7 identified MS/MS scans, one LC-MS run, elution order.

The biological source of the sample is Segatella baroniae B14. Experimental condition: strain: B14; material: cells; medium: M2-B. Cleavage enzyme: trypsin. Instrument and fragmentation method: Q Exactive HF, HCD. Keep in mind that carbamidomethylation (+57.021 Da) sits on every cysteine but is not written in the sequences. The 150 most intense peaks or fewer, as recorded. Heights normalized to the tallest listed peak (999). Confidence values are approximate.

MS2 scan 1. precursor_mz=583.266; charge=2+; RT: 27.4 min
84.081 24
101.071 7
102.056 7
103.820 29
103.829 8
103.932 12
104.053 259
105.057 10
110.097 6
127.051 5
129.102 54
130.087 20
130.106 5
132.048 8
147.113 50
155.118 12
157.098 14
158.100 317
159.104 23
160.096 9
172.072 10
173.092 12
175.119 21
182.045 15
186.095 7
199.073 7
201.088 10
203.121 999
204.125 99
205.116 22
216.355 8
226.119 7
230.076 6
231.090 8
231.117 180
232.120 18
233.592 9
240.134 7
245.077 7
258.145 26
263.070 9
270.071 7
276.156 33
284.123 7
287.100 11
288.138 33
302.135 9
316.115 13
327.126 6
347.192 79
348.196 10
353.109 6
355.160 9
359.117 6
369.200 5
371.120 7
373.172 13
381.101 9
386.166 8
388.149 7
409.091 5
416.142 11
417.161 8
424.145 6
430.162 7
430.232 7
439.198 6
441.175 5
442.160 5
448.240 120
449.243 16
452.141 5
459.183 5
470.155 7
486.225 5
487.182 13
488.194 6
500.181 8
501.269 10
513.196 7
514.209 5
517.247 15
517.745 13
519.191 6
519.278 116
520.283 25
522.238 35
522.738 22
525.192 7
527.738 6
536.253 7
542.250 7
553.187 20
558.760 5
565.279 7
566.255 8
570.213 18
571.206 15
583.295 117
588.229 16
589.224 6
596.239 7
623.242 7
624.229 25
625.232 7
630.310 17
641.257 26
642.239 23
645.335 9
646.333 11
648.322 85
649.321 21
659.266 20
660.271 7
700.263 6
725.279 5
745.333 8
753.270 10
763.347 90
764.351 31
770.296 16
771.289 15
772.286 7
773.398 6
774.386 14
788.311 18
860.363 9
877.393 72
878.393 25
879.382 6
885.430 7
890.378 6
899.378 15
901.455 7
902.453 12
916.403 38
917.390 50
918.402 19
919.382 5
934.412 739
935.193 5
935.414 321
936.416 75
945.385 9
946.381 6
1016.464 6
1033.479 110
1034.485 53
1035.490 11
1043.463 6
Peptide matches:
1. MVGNDEATAEK via the M+1 peak (prob. 99%)
PTMs: none
Cleavages seen: 10 of 10
Order not fixed by the main ion series: none
Annotation: 84.081: immonium K-NH3; 102.056: immonium E; 104.053: immonium M; 105.057: immonium M+i; 129.102: y1-H2O; 130.087: y1-NH3; 130.106: y1-H2O+i; 147.113: y1; 157.098: VG internal; 172.072: GN internal; 173.092: AT internal; 201.088: EA internal; 203.121: a2; 204.125: a2+i; 230.076: ND internal; 231.117: b2; 232.120: b2+i; 245.077: DE internal; 258.145: y2-H2O; 276.156: y2; 284.123: EAT-H2O internal; 287.100: GND internal; 288.138: b3; 302.135: EAT internal; 316.115: DEA internal; 347.192: y3; 348.196: y3+i; 359.117: NDE internal; 373.172: y7-H2O(2+); 386.166: VGND internal; 416.142: GNDE internal; 417.161: DEAT internal; 430.232: y4-H2O; 439.198: y8(2+); 448.240: y4; 449.243: y4+i; 500.181: b5-NH3; 501.269: y5-H2O; 517.247: y10(2+); 517.745: y10(2+)+i; 519.278: y5; 520.283: y5+i; 630.310: y6-H2O; 648.322: y6; 649.321: y6+i; 700.263: b7-NH3; 745.333: y7-H2O; 763.347: y7; 764.351: y7+i; 860.363: y8-NH3; 877.393: y8; 878.393: y8+i; 916.403: y9-H2O; 917.390: y9-NH3; 934.412: y9; 935.414: y9+i; 936.416: y9+2i; 1016.464: y10-NH3; 1033.479: y10; 1034.485: y10+i; 1035.490: y10+2i

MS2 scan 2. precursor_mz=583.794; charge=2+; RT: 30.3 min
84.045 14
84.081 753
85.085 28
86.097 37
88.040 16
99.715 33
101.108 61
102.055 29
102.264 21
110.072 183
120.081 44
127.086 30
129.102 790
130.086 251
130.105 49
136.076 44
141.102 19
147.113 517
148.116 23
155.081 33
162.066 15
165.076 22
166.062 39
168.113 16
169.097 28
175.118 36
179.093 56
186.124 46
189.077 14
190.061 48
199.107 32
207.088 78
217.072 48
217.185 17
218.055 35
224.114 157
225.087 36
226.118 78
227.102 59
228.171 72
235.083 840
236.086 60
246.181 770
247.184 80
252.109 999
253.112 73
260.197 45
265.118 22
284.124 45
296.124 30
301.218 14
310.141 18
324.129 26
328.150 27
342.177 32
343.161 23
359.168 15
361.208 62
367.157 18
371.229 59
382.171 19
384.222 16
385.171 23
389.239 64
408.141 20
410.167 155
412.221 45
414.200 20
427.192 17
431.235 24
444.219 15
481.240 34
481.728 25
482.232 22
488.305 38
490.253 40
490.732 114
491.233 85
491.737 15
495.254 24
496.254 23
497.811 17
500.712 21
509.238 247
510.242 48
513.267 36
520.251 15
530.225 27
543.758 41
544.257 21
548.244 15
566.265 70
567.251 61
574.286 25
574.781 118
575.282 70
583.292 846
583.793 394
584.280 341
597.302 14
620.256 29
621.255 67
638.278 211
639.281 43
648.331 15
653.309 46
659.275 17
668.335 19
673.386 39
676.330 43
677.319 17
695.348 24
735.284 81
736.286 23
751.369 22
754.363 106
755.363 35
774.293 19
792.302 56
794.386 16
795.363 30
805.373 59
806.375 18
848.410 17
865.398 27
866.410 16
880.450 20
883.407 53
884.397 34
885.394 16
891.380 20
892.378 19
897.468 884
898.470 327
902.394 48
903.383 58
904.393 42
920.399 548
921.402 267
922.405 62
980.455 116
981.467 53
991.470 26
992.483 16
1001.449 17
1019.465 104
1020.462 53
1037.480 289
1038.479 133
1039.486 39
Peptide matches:
1. KGPETYEDVK via the M+1 peak (prob. 99%)
PTMs: none
Cleavages seen: 9 of 9
Order not fixed by the main ion series: none
Annotation: 84.045: immonium E-H2O; 84.081: immonium K-NH3; 85.085: immonium K-NH3+i; 88.040: immonium D; 101.108: a1; 102.055: immonium E; 129.102: y1-H2O; 130.086: y1-NH3; 130.105: y1-H2O+i; 136.076: immonium Y; 147.113: y1; 148.116: y1+i; 168.113: b2-H2O; 169.097: b2-NH3; 186.124: b2; 228.171: y2-H2O; 246.181: y2; 247.184: y2+i; 284.124: GPE internal; 310.141: PET-H2O internal; 328.150: PET internal; 361.208: y3; 384.222: a4; 385.171: GPET internal; 408.141: YED internal; 412.221: b4; 481.728: y8-H2O(2+); 482.232: y8-H2O(2+)+i; 490.253: y4; 490.732: y8(2+); 491.233: y8(2+)+i; 491.737: y8(2+)+2i; 495.254: b5-H2O; 513.267: b5; 574.286: p-H2O(2+); 574.781: p-NH3(2+); 575.282: p-NH3(2+)+i; 583.292: p(2+); 583.793: p(2+)+i; 620.256: PETYE internal; 621.255: PETYE internal+i; 648.331: a6; 653.309: y5; 676.330: b6; 735.284: PETYED internal; 736.286: PETYED internal+i; 754.363: y6; 755.363: y6+i; 805.373: b7; 806.375: b7+i; 865.398: y7-H2O; 883.407: y7; 902.394: b8-H2O; 920.399: b8; 921.402: b8+i; 922.405: b8+2i; 980.455: y8; 991.470: a9; 1001.449: b9-H2O; 1019.465: b9; 1020.462: b9+i; 1037.480: y9; 1038.479: y9+i; 1039.486: y9+2i

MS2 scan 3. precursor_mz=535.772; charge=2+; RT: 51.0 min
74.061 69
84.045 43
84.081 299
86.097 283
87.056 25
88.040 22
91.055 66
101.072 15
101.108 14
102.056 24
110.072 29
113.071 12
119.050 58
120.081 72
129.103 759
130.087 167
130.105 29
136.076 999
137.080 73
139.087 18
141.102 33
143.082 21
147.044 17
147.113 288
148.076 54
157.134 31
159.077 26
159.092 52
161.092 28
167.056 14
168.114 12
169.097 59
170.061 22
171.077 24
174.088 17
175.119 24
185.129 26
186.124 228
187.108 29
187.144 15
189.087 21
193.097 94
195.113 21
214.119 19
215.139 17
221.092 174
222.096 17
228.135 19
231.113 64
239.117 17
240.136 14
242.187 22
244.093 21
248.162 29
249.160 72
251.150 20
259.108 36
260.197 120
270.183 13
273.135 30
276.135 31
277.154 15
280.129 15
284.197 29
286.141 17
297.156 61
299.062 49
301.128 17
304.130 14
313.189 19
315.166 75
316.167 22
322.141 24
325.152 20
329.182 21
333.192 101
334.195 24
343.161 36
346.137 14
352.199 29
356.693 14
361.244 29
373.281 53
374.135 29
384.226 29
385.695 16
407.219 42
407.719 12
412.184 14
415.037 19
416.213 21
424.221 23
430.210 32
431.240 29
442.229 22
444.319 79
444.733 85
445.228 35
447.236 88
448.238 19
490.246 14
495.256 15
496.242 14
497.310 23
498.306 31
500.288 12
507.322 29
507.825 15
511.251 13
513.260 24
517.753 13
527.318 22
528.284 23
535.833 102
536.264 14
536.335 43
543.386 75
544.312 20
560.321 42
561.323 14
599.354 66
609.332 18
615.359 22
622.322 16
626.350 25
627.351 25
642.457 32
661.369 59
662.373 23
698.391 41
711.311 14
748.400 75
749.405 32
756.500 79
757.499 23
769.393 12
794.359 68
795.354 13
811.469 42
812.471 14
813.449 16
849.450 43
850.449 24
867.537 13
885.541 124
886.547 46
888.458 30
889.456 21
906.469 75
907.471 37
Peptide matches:
1. YGTSTLNWK via the M+1 peak (prob. 99%)
PTMs: none
Cleavages seen: 8 of 8
Order not fixed by the main ion series: none
Annotation: 74.061: immonium T; 84.081: immonium K-NH3; 86.097: immonium L/I; 87.056: immonium N; 101.108: immonium K; 129.103: y1-H2O; 130.087: y1-NH3; 130.105: y1-H2O+i; 136.076: immonium Y; 137.080: immonium Y+i; 147.113: y1; 159.092: immonium W; 193.097: a2; 221.092: b2; 222.096: b2+i; 304.130: b3-H2O; 322.141: b3; 329.182: TLN internal; 333.192: y2; 334.195: y2+i; 416.213: STLN internal; 430.210: y3-NH3; 444.733: y8-H2O(2+); 445.228: y8-NH3(2+); 447.236: y3; 448.238: y3+i; 560.321: y4; 561.323: y4+i; 661.369: y5; 662.373: y5+i; 748.400: y6; 749.405: y6+i; 849.450: y7; 850.449: y7+i; 888.458: y8-H2O; 889.456: y8-H2O+i; 906.469: y8; 907.471: y8+i

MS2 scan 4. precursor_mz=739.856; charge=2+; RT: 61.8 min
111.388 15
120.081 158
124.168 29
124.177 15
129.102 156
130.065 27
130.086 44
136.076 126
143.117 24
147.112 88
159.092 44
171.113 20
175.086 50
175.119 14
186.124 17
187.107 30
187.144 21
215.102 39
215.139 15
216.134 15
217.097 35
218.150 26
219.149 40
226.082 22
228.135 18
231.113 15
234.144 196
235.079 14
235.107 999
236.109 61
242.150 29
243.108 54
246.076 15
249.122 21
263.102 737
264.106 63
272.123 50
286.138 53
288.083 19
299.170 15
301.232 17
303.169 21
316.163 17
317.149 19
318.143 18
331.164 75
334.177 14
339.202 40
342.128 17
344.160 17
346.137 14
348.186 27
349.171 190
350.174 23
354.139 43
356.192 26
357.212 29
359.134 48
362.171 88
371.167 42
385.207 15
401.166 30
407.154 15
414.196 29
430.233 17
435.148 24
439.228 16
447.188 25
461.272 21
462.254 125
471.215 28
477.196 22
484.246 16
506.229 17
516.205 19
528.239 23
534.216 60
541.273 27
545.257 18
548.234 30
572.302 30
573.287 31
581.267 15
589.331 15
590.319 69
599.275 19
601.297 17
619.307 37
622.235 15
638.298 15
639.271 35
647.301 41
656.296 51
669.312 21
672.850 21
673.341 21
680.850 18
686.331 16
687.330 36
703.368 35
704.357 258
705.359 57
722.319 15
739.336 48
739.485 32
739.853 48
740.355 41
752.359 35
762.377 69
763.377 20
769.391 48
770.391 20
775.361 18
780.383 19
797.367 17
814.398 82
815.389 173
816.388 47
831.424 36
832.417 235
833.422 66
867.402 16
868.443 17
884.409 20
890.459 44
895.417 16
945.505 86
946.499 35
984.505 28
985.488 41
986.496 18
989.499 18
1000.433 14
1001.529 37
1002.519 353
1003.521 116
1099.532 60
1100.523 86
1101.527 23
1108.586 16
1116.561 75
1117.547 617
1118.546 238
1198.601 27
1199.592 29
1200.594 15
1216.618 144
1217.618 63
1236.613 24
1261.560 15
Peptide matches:
1. DFVDGLQNQIN[Deamidated]SK (prob. 98%)
PTMs: deamidation on N11
Cleavages seen: 11 of 12
Order not fixed by the main ion series: D1-F2
Annotation: 120.081: immonium F; 129.102: y1-H2O; 130.086: y1-NH3; 143.117: GL-CO internal; 147.112: y1; 171.113: GL internal; 187.107: VD-CO internal; 215.102: VD internal; 216.134: y2-H2O; 234.144: y2; 235.107: a2; 236.109: a2+i; 242.150: LQ internal; 243.108: QN internal; 263.102: b2; 264.106: b2+i; 272.123: VDG internal; 286.138: DGL internal; 299.170: GLQ internal; 331.164: y3-H2O; 334.177: a3; 344.160: b3-H2O; 349.171: y3; 350.174: y3+i; 356.192: LQN internal; 362.171: b3; 371.167: QNQ internal; 385.207: VDGL internal; 414.196: DGLQ internal; 462.254: y4; 477.196: b4; 516.205: b5-H2O; 534.216: b5; 572.302: y5-H2O; 573.287: y5-NH3; 590.319: y5; 619.307: a6; 647.301: b6; 673.341: y12-H2O(2+); 687.330: y6-NH3; 704.357: y6; 705.359: y6+i; 739.853: p(2+); 740.355: p(2+)+i; 775.361: b7; 814.398: y7-H2O; 815.389: y7-NH3; 816.388: y7-NH3+i; 832.417: y7; 833.422: y7+i; 945.505: y8; 984.505: y9-H2O; 985.488: y9-NH3; 986.496: y9-NH3+i; 1000.433: b9-NH3; 1002.519: y9; 1003.521: y9+i; 1099.532: y10-H2O; 1100.523: y10-NH3; 1101.527: y10-NH3+i; 1117.547: y10; 1118.546: y10+i; 1198.601: y11-H2O; 1199.592: y11-NH3; 1200.594: y11-NH3+i; 1216.618: y11; 1217.618: y11+i

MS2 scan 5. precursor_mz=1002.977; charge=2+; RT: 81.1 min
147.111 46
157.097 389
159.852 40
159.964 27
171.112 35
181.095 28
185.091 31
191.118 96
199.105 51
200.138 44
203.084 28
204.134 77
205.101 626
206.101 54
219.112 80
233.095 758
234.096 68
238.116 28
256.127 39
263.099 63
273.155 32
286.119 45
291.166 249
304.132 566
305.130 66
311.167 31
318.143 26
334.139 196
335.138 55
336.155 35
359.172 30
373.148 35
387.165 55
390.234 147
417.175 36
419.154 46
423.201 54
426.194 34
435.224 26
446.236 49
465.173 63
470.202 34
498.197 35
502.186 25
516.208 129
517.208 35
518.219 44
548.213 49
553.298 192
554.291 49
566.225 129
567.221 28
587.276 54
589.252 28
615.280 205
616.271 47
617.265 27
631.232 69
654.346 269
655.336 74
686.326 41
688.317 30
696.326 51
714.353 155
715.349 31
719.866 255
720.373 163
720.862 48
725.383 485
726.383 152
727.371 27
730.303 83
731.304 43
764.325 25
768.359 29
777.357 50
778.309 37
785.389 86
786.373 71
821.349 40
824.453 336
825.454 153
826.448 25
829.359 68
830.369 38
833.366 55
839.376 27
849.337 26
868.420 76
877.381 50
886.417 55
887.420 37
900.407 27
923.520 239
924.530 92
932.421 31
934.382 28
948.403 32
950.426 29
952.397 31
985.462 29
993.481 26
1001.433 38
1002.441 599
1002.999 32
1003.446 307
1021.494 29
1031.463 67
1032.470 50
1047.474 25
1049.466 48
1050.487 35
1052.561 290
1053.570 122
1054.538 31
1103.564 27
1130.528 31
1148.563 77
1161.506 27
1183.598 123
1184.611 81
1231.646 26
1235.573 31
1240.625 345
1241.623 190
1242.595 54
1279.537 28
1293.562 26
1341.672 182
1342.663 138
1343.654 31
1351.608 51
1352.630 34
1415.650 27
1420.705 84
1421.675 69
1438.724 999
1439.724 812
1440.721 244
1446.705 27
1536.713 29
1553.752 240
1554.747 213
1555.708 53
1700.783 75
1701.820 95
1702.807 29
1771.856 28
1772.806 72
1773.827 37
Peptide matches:
1. TMAFDPTGMEVVATYVSGK via the M+1 peak (prob. 99%)
PTMs: none
Cleavages seen: 17 of 18
Order not fixed by the main ion series: T1-M2
Annotation: 147.111: y1; 171.112: VA internal; 191.118: AF-CO internal; 203.084: MA internal; 204.134: y2; 205.101: a2; 219.112: AF internal; 233.095: b2; 234.096: b2+i; 238.116: PTG-H2O internal; 256.127: PTG internal; 273.155: y3-H2O; 286.119: b3-H2O; 291.166: y3; 304.132: b3; 318.143: ATY-H2O internal; 334.139: AFD internal; 336.155: ATY internal; 390.234: y4; 435.224: VATY internal; 516.208: PTGME internal; 517.208: PTGME internal+i; 548.213: b5-H2O; 553.298: y5; 566.225: b5; 615.280: PTGMEV internal; 654.346: y6; 719.866: y14(2+); 720.373: y14(2+)+i; 725.383: y7; 726.383: y7+i; 764.325: b7; 821.349: b8; 824.453: y8; 825.454: y8+i; 923.520: y9; 924.530: y9+i; 934.382: b9-H2O; 952.397: b9; 1052.561: y10; 1053.570: y10+i; 1183.598: y11; 1184.611: y11+i; 1240.625: y12; 1241.623: y12+i; 1341.672: y13; 1420.705: y14-H2O; 1438.724: y14; 1439.724: y14+i; 1440.721: y14+2i; 1536.713: y15-NH3; 1553.752: y15; 1554.747: y15+i; 1771.856: y17

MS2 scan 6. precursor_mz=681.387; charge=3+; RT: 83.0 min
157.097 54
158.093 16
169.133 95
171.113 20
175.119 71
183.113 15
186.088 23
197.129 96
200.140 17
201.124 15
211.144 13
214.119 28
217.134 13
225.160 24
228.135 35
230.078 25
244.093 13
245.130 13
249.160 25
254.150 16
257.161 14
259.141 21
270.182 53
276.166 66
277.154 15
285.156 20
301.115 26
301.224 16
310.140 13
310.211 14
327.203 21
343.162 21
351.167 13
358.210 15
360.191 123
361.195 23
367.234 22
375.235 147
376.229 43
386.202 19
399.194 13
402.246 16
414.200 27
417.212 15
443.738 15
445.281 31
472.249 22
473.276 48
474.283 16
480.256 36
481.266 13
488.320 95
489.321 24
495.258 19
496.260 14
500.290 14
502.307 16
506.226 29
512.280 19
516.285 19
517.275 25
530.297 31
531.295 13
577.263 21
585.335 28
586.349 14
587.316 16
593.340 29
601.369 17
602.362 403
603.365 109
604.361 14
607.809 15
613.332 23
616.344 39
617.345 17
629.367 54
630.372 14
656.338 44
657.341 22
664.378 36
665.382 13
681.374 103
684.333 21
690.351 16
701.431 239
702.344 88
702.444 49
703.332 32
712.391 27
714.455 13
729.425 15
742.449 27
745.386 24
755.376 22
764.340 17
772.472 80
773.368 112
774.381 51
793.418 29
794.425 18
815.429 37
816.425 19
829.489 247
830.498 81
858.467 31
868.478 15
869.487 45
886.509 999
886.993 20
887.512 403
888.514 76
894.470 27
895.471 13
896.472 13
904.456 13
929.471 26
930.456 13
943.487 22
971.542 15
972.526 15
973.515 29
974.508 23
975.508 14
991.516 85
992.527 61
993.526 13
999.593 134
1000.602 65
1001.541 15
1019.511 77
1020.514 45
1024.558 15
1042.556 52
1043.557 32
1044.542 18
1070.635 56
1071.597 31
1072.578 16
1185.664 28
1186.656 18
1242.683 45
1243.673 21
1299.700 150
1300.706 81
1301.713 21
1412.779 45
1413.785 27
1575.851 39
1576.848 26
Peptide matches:
1. GVLPVYLGGDALGGAVNIVTR via the M+1 peak (prob. 99%)
PTMs: none
Cleavages seen: 19 of 20
Order not fixed by the main ion series: G1-V2
Annotation: 157.097: b2; 158.093: y1-NH3; 169.133: PV-CO internal; 171.113: LG internal; 175.119: y1; 183.113: VT-H2O internal; 186.088: GGA internal; 197.129: PV internal; 200.140: NI-CO internal; 201.124: VT internal; 211.144: LP internal; 214.119: VN internal; 228.135: NI internal; 230.078: GGD internal; 244.093: GDA internal; 249.160: YL-CO internal; 259.141: y2-NH3; 270.182: b3; 276.166: y2; 277.154: YL internal; 285.156: AVN internal; 301.115: GGDA internal; 310.211: VLP internal; 327.203: VNI internal; 343.162: LGGD internal; 358.210: y3-NH3; 360.191: PVY internal; 361.195: PVY internal+i; 367.234: b4; 375.235: y3; 473.276: LPVY internal; 474.283: LPVY internal+i; 488.320: y4; 489.321: y4+i; 530.297: PVYLG internal; 531.295: PVYLG internal+i; 585.335: y5-NH3; 587.316: PVYLGG internal; 593.340: y12(2+); 601.369: a6; 602.362: y5; 603.365: y5+i; 613.332: y13-NH3(2+); 629.367: b6; 630.372: b6+i; 701.431: y6; 714.455: a7; 742.449: b7; 772.472: y7; 829.489: y8; 830.498: y8+i; 869.487: y9-NH3; 886.509: y9; 887.512: y9+i; 888.514: y9+2i; 999.593: y10; 1000.602: y10+i; 1024.558: b11-H2O; 1042.556: b11; 1043.557: b11+i; 1070.635: y11; 1185.664: y12; 1242.683: y13; 1299.700: y14; 1300.706: y14+i; 1301.713: y14+2i; 1412.779: y15; 1413.785: y15+i; 1575.851: y16; 1576.848: y16+i

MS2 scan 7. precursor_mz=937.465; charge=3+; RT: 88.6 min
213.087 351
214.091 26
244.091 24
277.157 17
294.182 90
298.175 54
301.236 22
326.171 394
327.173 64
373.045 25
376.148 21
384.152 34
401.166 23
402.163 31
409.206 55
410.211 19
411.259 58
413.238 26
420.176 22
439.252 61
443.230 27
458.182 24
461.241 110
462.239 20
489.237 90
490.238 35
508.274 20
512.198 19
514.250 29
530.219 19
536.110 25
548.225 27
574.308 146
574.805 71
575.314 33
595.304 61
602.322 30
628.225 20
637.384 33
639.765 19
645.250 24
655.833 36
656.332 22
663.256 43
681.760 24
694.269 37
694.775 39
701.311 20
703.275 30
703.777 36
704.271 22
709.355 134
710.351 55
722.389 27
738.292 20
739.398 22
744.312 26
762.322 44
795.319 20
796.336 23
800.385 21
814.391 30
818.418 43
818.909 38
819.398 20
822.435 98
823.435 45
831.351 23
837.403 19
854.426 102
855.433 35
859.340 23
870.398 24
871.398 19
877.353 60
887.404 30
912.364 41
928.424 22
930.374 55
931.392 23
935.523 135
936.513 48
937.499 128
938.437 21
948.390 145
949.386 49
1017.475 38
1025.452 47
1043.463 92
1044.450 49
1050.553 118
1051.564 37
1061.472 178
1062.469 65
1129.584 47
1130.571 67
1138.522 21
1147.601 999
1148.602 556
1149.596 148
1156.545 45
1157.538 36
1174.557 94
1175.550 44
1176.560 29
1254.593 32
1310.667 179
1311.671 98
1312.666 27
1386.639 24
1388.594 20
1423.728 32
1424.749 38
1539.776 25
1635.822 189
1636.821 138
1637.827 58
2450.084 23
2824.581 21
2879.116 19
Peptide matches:
1. SSSSAQDVDAILPDLYPDLINSVDFK via the M+1 peak (prob. 99%)
PTMs: none
Cleavages seen: 19 of 25
Order not fixed by the main ion series: S1-A5, P13-D14, F25-K26
Annotation: 213.087: PD internal; 214.091: PD internal+i; 244.091: b3-H2O; 277.157: y2-NH3; 294.182: y2; 326.171: LPD internal; 327.173: LPD internal+i; 376.148: YPD internal; 401.166: DVDA internal; 402.163: b5-H2O; 409.206: y3; 410.211: y3+i; 413.238: DAIL internal; 420.176: b5; 439.252: ILPD internal; 489.237: PDLY internal; 490.238: PDLY internal+i; 508.274: y4; 530.219: b6-H2O; 548.225: b6; 574.308: y10(2+); 574.805: y10(2+)+i; 595.304: y5; 645.250: b7-H2O; 655.833: y11(2+); 656.332: y11(2+)+i; 663.256: b7; 701.311: PDLYPD internal; 709.355: y6; 744.312: b8-H2O; 762.322: b8; 818.418: y14(2+); 822.435: y7; 823.435: y7+i; 859.340: b9-H2O; 877.353: b9; 930.374: b10-H2O; 935.523: y8; 948.390: b10; 949.386: b10+i; 1043.463: b11-H2O; 1044.450: b11-NH3; 1050.553: y9; 1051.564: y9+i; 1061.472: b11; 1062.469: b11+i; 1129.584: y10-H2O; 1130.571: y10-NH3; 1147.601: y10; 1148.602: y10+i; 1149.596: y10+2i; 1156.545: b12-H2O; 1157.538: b12-H2O+i; 1174.557: b12; 1254.593: b13-NH3; 1310.667: y11; 1311.671: y11+i; 1312.666: y11+2i; 1386.639: b14; 1423.728: y12; 1635.822: y14; 1636.821: y14+i; 1637.827: y14+2i